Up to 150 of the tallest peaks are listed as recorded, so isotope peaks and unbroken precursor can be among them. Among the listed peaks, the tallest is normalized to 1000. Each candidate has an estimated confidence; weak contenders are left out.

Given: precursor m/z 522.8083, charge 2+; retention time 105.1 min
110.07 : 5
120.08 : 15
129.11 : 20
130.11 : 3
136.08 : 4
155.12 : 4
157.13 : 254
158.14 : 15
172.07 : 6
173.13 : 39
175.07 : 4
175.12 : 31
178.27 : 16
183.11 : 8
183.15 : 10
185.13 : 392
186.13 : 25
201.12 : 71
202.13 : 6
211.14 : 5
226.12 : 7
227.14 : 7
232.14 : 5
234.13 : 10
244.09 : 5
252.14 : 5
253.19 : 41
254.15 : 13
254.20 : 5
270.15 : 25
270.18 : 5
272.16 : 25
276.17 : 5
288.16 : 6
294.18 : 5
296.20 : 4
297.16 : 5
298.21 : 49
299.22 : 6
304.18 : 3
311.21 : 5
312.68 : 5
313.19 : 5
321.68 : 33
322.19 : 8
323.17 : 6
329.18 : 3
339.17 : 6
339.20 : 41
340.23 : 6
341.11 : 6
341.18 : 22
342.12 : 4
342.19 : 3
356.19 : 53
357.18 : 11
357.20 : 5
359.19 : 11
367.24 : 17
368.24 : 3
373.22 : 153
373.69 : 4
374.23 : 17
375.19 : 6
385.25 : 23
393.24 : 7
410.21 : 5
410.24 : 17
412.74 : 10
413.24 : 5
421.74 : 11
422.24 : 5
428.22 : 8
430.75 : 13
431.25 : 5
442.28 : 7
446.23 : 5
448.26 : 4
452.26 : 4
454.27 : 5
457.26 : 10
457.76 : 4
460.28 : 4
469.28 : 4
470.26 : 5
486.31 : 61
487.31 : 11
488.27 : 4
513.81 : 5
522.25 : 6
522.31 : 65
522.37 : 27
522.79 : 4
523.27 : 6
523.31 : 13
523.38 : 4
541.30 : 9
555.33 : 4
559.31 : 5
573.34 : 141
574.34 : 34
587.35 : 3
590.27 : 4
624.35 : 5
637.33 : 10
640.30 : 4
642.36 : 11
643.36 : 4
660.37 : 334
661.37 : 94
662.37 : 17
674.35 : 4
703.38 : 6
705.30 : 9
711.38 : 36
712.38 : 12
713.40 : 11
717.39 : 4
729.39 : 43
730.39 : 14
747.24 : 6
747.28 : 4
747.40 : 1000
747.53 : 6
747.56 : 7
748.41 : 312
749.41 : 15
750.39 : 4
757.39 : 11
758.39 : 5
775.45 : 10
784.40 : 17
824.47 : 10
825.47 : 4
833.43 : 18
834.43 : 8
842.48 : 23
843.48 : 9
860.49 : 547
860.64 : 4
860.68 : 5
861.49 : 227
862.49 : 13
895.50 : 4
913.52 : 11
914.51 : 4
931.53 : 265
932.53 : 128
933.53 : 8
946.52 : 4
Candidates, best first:
* IAISSSLPTR (confidence 99%)
Mods: none; Formula: C45H81N13O15; Precursor error: +4.3 ppm; Intensity explained: 86%; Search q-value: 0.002; From protein: Fructose-bisphosphate aldolase (fbaB, Q2K4I0); Species: Rhizobium etli; Observed mass: 1043.602 Da; Cleavage: one end was not made by the enzyme; Residues the ladder does not order: none
Annotation: a2 = 157.13 | a2 M+1 = 158.14 | internal IS-CO = 173.13 | internal SS = 175.07 | y1 = 175.12 | internal IS-H2O = 183.11 | internal LP-CO = 183.15 | b2 = 185.13 | b2 M+1 = 186.13 | internal IS = 201.12 | internal IS M+1 = 202.13 | internal LP = 211.14 | internal AIS-H2O = 254.15 | internal ISS-H2O = 270.15 | internal AIS = 272.16 | y2 = 276.17 | internal ISS = 288.16 | b3 = 298.21 | b3 M+1 = 299.22 | y6-H2O^2 = 321.68 | y6-H2O^2 M+1 = 322.19 | y3-NH3 = 356.19 | y3-NH3 M+1 = 357.20 | internal AISS = 359.19 | b4-H2O = 367.24 | b4-H2O M+1 = 368.24 | y3 = 373.22 | y3 M+1 = 374.23 | internal ISSS = 375.19 | b4 = 385.25 | y8-H2O^2 = 421.74 | y8-H2O^2 M+1 = 422.24 | y8^2 = 430.75 | y8^2 M+1 = 431.25 | b5-H2O = 454.27 | y9-H2O^2 = 457.26 | y9-H2O^2 M+1 = 457.76 | y4-NH3 = 469.28 | y4 = 486.31 | y4 M+1 = 487.31 | precursor-H2O^2 = 513.81 | b6-H2O = 541.30 | y5-H2O = 555.33 | b6 = 559.31 | y5 = 573.34 | y5 M+1 = 574.34 | y6-H2O = 642.36 | y6-H2O M+1 = 643.36 | y6 = 660.37 | y6 M+1 = 661.37 | y7-H2O = 729.39 | y7-H2O M+1 = 730.39 | y7 = 747.40 | y7 M+1 = 748.41 | y7 M+2 = 749.41 | y8-H2O = 842.48 | y8-H2O M+1 = 843.48 | y8 = 860.49 | y8 M+1 = 861.49 | y8 M+2 = 862.49 | y9-H2O = 913.52 | y9 = 931.53 | y9 M+1 = 932.53 | y9 M+2 = 933.53

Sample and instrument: The sample comes from Rhizobium etli CFN 42. Comparative proteomics of Rhizobium etli CFN42 grown free-living for 6 h in ammonium-succinate minimal medium versus bacteroids isolated from Phaseolus vulgaris nodules at 18 days post-inoculation. Protein profiles were used to identify condition-specific isoenzymes and to infer transcriptional regulatory networks for each state. The sample: strain: CFN42; material: bacteroids from root nodules; setting: symbiosis with Phaseolus vulgaris; time: 18 days post-inoculation. Proteins were digested with trypsin. Peptides were fragmented with HCD and the spectra were recorded on LTQ.